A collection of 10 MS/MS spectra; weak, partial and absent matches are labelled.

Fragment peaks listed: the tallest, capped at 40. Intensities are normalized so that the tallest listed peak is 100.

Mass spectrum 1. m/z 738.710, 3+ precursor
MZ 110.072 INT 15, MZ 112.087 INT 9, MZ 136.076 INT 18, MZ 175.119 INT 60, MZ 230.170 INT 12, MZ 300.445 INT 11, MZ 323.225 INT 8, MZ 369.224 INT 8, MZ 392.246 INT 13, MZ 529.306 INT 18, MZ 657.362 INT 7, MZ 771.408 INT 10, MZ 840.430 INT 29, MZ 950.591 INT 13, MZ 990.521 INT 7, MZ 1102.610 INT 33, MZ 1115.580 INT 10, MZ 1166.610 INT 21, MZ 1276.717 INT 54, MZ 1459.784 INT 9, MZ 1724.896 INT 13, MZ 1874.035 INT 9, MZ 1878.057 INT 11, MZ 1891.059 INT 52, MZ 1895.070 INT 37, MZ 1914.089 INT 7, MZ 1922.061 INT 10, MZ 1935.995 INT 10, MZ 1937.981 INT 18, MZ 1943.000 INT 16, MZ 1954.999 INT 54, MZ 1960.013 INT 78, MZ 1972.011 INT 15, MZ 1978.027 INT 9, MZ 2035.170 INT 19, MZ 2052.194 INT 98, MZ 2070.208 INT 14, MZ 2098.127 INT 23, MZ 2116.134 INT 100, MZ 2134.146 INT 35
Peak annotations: 175.119 (y1), 1276.717 (y8), 392.246 (b1), 529.306 (b2), 657.362 (b3), 771.408 (b4), 1459.784 (y10-H3PO4), 1724.896 (y12-H3PO4), 840.430 (b5-H3PO4), 110.072 (imm H), 112.087 (imm R-NH3)
First choice: (tmtpro)-SHQNS(ph)PTELNK(tmtpro)DR
Certainty: secure

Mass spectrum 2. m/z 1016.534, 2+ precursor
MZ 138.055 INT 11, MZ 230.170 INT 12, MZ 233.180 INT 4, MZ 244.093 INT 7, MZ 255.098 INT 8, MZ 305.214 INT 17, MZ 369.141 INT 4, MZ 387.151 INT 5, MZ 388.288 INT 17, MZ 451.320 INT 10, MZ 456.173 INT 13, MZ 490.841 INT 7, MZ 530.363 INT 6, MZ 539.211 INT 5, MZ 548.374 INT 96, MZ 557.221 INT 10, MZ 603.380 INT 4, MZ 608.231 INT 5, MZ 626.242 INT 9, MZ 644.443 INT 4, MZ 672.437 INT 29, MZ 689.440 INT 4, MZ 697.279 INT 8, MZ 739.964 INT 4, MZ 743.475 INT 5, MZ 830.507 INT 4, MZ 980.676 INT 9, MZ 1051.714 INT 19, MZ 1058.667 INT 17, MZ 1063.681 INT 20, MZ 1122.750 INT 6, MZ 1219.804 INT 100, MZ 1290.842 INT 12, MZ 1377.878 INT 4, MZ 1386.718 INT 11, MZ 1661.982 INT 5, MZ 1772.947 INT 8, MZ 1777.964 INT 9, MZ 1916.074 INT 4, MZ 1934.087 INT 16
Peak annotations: 451.320 (y1), 548.374 (y2), 980.676 (y3), 1051.714 (y4), 1122.750 (y5), 1219.804 (y6), 1290.842 (y7), 1377.878 (y8), 689.440 (y8²⁺), 739.964 (y9²⁺), 387.151 (b3), 530.363 (y2-H2O), 1661.982 (y11-H3PO4), 255.098 (b2-H2O), 369.141 (b3-H2O), 456.173 (b4-H3PO4), 557.221 (b5-H3PO4), 1386.718 (b11-H3PO4), 244.093 (int(EN)), 672.437 (int(PAAK(tmtpro))), 305.214 (tag ion)
First choice: (ac)-TENS(ph)TSAPAAK(tmtpro)PK(tmtpro)
Certainty: probable

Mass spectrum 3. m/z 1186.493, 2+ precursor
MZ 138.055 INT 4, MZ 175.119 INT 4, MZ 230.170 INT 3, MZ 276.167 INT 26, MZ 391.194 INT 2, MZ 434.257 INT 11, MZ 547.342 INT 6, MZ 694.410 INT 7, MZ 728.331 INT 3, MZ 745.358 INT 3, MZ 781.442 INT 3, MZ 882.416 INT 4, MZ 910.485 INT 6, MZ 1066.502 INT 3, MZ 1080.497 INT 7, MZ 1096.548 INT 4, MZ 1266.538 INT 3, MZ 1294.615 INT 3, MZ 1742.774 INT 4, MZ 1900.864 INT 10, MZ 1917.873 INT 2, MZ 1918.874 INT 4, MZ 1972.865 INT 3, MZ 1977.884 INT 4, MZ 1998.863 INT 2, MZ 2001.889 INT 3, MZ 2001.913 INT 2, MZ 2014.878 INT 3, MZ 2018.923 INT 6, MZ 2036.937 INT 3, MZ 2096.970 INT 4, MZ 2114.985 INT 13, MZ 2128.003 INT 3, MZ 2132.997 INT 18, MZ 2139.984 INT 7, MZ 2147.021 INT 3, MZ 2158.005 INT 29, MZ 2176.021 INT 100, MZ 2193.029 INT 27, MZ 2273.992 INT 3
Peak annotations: 175.119 (y1), 276.167 (y2), 391.194 (y3), 434.257 (b1), 547.342 (b2), 694.410 (b3), 781.442 (b4), 910.485 (b5), 1096.548 (b7), 745.358 (y6-H3PO4), 882.416 (y7-H3PO4), 1294.615 (b9-H3PO4)
First choice: (tmtpro)-ELFSEGES(ph)EHS(ph)ERDTR
Certainty: secure

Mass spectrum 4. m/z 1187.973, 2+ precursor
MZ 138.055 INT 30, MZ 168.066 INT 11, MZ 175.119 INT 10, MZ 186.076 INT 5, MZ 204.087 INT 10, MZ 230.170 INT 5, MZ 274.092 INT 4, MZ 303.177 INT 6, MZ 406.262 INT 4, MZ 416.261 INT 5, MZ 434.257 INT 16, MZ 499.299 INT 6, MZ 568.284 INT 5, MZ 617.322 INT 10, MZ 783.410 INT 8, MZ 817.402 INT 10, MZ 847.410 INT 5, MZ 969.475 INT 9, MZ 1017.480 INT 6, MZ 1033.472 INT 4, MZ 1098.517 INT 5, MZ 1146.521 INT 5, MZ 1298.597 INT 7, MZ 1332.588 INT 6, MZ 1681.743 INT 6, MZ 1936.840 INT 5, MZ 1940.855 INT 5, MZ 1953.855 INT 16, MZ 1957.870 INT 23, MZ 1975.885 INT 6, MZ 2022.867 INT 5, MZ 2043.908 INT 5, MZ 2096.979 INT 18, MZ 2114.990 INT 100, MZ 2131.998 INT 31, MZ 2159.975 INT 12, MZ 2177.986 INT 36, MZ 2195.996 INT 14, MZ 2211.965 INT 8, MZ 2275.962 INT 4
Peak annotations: 175.119 (y1), 303.177 (y3), 416.261 (y4), 434.257 (b1), 499.299 (y5-CH4SO), 847.410 (y9-H3PO4), 1033.472 (y11-H3PO4), 617.322 (b4-H3PO4), 817.402 (b6-H3PO4), 1017.480 (b8-H3PO4), 1146.521 (b9-H3PO4), 1332.588 (b11-H3PO4), 406.262 (a1)
First choice: (tmtpro)-EGGS(ph)AEAEEGEGTGS(ph)M(ox)LGAR
Certainty: uncertain
Could also be: (tmtpro)-EGGS(ph)AEAEEGEGT(ph)GSM(ox)LGAR (outside chance)
The site of the modification is ambiguous.

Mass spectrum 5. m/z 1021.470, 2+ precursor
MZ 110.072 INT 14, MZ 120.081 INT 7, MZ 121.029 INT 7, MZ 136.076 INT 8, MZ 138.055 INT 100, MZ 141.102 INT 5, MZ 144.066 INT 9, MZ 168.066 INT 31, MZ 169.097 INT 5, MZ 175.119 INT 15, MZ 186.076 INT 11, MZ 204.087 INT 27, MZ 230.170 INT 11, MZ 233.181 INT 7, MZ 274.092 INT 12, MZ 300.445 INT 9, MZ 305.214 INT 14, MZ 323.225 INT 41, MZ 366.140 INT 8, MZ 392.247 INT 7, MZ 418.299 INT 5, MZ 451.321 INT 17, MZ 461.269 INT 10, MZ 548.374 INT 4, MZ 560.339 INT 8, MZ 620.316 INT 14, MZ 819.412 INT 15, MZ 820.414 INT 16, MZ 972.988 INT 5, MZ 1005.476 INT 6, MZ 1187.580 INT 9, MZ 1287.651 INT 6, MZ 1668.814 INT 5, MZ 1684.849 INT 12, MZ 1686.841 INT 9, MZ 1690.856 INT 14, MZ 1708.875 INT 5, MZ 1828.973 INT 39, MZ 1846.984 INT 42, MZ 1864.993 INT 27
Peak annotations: 175.119 (y1), 620.316 (y5), 819.412 (y7), 1005.476 (y9), 392.247 (b1), 1187.580 (y11-H3PO4), 461.269 (b2-H3PO4), 560.339 (b3-H3PO4), 120.081 (imm F), 305.214 (tag ion)
First choice: (tmtpro)-SS(ph)VVS(ph)LADQAPNFSR
Certainty: probable

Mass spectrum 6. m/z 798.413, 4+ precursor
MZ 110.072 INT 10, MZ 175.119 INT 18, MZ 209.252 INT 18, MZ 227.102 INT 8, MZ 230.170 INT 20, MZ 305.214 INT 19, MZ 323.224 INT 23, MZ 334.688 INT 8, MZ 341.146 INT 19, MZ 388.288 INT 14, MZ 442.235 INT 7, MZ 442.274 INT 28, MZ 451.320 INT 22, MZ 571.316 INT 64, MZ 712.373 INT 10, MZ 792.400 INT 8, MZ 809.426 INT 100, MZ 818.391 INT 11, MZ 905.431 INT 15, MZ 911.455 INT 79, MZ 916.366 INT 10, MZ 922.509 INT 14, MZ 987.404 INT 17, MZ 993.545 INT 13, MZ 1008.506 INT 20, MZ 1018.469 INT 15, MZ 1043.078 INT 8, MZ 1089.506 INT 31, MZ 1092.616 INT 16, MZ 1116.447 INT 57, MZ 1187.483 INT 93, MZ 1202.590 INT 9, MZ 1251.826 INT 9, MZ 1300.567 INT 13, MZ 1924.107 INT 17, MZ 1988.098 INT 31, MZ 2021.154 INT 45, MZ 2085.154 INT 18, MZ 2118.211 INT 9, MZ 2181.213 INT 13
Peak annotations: 451.320 (y1), 442.274 (b1), 571.316 (b2), 334.688 (b3²⁺), 911.455 (b5), 1008.506 (b6), 1251.826 (y6-H3PO4), 1988.098 (y12-H3PO4), 2085.154 (y13-H3PO4), 1043.078 (y13-H3PO4²⁺), 341.146 (int(PEN)), 110.072 (imm H), 305.214 (tag ion)
First choice: (tmtpro)-HEPENPPPYEEAM(ox)SVS(ph)LK(tmtpro)K(tmtpro)
Certainty: uncertain
Could also be: (tmtpro)-HEPENPPPYEEAM(ox)S(ph)VSLK(tmtpro)K(tmtpro) (uncertain)
The site of the modification is ambiguous.

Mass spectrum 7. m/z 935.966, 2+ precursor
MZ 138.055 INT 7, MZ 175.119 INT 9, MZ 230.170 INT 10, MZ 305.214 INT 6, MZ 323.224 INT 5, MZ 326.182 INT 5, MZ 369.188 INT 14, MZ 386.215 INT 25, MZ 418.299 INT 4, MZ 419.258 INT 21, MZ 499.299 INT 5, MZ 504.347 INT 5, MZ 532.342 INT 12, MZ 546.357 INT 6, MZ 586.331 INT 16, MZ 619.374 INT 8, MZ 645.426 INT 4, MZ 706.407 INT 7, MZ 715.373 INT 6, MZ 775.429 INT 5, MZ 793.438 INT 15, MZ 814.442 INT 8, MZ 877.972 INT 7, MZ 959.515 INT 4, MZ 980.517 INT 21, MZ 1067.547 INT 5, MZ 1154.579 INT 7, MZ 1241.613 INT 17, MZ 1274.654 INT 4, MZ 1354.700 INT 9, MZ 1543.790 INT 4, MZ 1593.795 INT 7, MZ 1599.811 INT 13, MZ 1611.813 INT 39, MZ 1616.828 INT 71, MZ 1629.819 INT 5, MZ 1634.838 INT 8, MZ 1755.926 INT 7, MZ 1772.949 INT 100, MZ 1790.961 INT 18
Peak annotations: 175.119 (y1), 386.215 (y4), 499.299 (y5), 586.331 (y6), 715.373 (y7), 814.442 (y8), 419.258 (b1), 532.342 (b2), 619.374 (b3), 706.407 (b4), 793.438 (b5), 369.188 (y4-NH3), 980.517 (y10-H3PO4), 1067.547 (y11-H3PO4), 1154.579 (y12-H3PO4), 1241.613 (y13-H3PO4), 1354.700 (y14-H3PO4), 775.429 (b5-H2O), 959.515 (b7-H3PO4), 1274.654 (b10-H3PO4), 504.347 (a2), 305.214 (tag ion)
First choice: (tmtpro)-NISSSPS(ph)VESLPGGR
Certainty: secure

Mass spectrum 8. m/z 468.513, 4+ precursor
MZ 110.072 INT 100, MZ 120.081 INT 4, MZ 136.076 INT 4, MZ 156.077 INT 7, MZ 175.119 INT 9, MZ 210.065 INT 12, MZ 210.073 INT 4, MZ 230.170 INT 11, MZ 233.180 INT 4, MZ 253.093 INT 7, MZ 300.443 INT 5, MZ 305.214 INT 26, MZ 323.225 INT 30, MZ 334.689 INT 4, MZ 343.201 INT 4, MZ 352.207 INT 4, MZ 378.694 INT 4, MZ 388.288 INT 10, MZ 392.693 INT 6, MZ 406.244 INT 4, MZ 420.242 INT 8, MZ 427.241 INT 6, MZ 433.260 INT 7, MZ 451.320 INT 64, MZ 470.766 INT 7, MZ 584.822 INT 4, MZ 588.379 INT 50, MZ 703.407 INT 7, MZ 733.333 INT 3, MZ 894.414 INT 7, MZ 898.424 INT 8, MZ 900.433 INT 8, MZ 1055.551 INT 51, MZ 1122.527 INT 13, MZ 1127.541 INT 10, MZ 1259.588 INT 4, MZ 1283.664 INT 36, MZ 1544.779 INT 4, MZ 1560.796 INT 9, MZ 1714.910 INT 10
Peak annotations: 451.320 (y1), 588.379 (y2), 703.407 (y3), 352.207 (y3²⁺), 1055.551 (b6), 1283.664 (b8), 343.201 (y3-H2O²⁺), 253.093 (int(DH)), 110.072 (imm H), 136.076 (imm Y), 305.214 (tag ion)
First choice: (tmtpro)-YQVSWSLDHK(tmtpro)
Certainty: probable

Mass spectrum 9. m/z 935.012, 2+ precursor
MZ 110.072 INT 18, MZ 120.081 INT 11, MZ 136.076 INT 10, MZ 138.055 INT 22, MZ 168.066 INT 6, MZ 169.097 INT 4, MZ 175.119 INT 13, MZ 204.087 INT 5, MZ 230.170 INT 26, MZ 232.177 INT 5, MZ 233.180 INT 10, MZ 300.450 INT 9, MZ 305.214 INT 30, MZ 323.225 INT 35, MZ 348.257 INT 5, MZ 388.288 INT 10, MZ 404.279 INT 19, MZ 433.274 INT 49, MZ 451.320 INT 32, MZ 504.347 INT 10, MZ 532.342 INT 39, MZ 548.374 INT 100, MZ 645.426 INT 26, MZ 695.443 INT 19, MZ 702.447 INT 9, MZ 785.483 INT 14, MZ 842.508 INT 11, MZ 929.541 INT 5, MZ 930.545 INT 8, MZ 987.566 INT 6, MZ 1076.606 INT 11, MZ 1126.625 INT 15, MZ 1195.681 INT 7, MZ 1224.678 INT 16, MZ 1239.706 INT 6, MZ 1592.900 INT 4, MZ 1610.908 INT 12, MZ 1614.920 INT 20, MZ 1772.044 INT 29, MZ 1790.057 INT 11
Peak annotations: 451.320 (y1), 548.374 (y2), 695.443 (y3), 842.508 (y4), 929.541 (y5), 433.274 (b1), 532.342 (b2), 645.426 (b3), 702.447 (b4), 1126.625 (y8-H3PO4), 1239.706 (y9-H3PO4), 785.483 (b5-H3PO4), 1076.606 (b8-H3PO4), 504.347 (a2), 120.081 (imm F), 305.214 (tag ion)
First choice: (tmtpro)-QVIGT(ph)GSFFPK(tmtpro)
Certainty: uncertain
Could also be: (tmtpro)-QVIGTGS(ph)FFPK(tmtpro) (uncertain)
The site of the modification is ambiguous.

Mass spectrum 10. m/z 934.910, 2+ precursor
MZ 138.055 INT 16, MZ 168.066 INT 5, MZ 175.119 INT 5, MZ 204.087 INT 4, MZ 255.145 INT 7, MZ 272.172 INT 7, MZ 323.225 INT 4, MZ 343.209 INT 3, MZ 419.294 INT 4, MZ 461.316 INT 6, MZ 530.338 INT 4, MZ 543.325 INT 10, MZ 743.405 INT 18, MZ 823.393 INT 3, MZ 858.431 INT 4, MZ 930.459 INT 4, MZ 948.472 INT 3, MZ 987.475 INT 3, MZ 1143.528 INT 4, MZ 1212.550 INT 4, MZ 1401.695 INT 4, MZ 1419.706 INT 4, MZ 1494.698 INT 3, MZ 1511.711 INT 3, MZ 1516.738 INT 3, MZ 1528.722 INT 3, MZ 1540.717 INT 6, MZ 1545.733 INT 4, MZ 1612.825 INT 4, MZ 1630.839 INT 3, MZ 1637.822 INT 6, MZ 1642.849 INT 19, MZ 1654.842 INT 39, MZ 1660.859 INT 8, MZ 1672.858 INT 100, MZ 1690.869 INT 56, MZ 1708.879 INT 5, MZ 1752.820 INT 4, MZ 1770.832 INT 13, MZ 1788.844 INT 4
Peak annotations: 175.119 (y1), 272.172 (y2), 343.209 (y3), 543.325 (y5), 743.405 (y7), 858.431 (y8), 987.475 (y9), 461.316 (b1), 255.145 (y2-NH3), 1143.528 (y11-H3PO4), 530.338 (b2-H3PO4)
First choice: (tmtpro)-RS(ph)SS(ph)EDAESLAPR
Certainty: uncertain
Could also be: (tmtpro)-RS(ph)S(ph)SEDAESLAPR (uncertain)
The site of the modification is ambiguous.

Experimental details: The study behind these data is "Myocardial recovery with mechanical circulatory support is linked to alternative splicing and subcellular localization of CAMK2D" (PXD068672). This sample is of Homo sapiens origin. The study looks for molecular signatures of myocardial recovery after left ventricular assist device (LVAD) support in heart failure. Paired pre- and post-LVAD left ventricular samples from responders and non-responders, plus non-failing control hearts, were profiled by TMTpro quantitative proteomics and phosphoproteomics. SP3 digestion with Lys-C/trypsin, serial TiO2 then Fe-NTA phosphopeptide enrichment, TMTpro labelling, high-pH reversed-phase fractionation into 12 fractions, nanoLC C18 on Q Exactive HF-X, MS2 by HCD. The peptides result from digestion with trypsin. Data were collected on Q Exactive HF-X. These are deconvoluted peaks, so an ion of higher charge, the precursor included, can appear at its 1+ m/z.